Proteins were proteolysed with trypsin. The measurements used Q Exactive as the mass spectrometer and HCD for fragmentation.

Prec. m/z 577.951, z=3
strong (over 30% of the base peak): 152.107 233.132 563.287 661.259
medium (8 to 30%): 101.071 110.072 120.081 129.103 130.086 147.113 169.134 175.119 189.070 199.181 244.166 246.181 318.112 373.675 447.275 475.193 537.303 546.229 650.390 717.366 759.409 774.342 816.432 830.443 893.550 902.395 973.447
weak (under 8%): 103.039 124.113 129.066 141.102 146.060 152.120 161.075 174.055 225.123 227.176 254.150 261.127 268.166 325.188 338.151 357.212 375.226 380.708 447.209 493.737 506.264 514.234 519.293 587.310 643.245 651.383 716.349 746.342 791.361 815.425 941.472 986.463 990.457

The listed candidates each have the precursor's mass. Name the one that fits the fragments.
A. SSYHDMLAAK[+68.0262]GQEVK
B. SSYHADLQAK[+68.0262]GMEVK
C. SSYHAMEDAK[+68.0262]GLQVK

SSYHADLQAK[+68.0262]GMEVK (B). Matched fragment ions of the b and y series: 4 for A, 13 for B and 5 for C.

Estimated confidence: 0.99
Peak assignments:
101.07 Q immonium
110.07 H immonium
129.10 y1-H2O
130.09 y1-NH3
147.11 y1
246.18 y2
318.11 internal-GME
325.19 internal-AK[+68.0262]G
357.21 y3-H2O
375.23 y3
475.19 b4
506.26 y4
514.23 internal-K[+68.0262]GME
546.23 b5
563.29 y5
643.25 b6-H2O
661.26 b6
746.34 a7
759.41 y6
774.34 b7
830.44 y7
902.40 b8
941.47 y8-NH3
973.45 b9